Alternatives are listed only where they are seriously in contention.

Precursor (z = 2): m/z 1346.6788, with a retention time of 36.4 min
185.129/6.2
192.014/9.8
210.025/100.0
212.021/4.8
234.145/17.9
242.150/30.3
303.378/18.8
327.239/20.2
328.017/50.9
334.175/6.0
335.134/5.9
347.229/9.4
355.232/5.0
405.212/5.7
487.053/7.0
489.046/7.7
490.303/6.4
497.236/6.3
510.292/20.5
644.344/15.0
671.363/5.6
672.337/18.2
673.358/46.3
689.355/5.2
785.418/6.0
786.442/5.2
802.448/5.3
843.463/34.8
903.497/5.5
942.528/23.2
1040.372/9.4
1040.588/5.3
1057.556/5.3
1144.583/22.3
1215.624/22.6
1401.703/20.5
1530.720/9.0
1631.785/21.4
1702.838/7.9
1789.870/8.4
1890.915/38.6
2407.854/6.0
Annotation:
mz,ion
234.145,y2 +SK
347.229,y3 +L
510.292,y4 +Y
673.358,y5 +Y
786.442,y6 +I
843.463,y7 +G
942.528,y8 +V
1057.556,y9 +D
1144.583,y10 +S
1215.624,y11 +A
1401.703,y12 +W
1530.720,y13 +E
1631.785,y14 +T
1702.838,y15 +A
1789.870,y16 +S
1890.915,y17 +T
185.129,b2 +AL
242.150,b3 +G
355.232,b4 +L
689.355,b7 +YGN
802.448,b8 +I
903.497,b9 +T
671.363,b7-H2O
672.337,b7-NH3
785.418,b8-NH3
327.239,a4
334.175,int(GLY)
335.134,int(YGN)
497.236,int(GIYY)
Possible identities:
  ALGLYGNITSATEWASDVGIYYLSK (prob. 0.99)
Elemental formula: C124H186N28O39
Calculated monoisotopic mass: 2691.3432 Da
Bond coverage: 20 of 24

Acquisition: Peptides were produced with trypsin as the protease. The peptide ions were fragmented by HCD; the mass spectrometer was Q Exactive HF.